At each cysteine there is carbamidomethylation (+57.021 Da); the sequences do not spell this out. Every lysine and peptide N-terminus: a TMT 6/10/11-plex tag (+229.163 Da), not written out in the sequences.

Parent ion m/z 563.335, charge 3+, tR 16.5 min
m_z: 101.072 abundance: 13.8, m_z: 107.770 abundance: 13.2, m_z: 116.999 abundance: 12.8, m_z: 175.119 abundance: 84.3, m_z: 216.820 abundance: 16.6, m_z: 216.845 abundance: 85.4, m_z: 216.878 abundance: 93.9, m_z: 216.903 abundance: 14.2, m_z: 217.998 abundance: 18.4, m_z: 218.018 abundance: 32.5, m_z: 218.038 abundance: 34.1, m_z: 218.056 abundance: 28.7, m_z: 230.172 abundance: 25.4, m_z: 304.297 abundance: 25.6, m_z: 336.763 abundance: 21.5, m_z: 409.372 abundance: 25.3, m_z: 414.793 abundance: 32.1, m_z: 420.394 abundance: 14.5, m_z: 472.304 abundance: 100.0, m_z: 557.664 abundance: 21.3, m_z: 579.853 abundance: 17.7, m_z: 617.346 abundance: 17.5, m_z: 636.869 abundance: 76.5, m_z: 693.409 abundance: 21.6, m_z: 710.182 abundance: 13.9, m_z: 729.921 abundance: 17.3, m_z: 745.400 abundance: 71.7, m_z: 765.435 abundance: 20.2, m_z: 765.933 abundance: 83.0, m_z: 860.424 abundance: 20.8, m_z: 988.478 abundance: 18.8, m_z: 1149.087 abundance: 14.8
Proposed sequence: KLQDQSNIQR [confident]
Modified residues: only the fixed ones; Chemical formula: C66[13C]8H128N20[15N]2O22; Explained intensity: 47%; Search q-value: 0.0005; Residues whose order the peaks leave open: K1-L2
Ions assigned: 101.072 imm Q, 175.119 y1, 230.172 intact tag, 414.793 b3²⁺, 472.304 b4²⁺, 557.664 precursor-NH3³⁺, 579.853 b6²⁺, 617.346 y5, 636.869 b7²⁺, 693.409 b8²⁺, 745.400 y6, 860.424 y7, 988.478 y8

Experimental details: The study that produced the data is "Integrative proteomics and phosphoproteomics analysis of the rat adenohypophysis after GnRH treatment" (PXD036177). The analysed material came from Rattus norvegicus. Conditions of this sample: material: adenohypophysis; multiplexed conditions: negative control and GnRH (gonadorelin) treated. Proteins were digested with trypsin. Acquired on Q Exactive HF with HCD.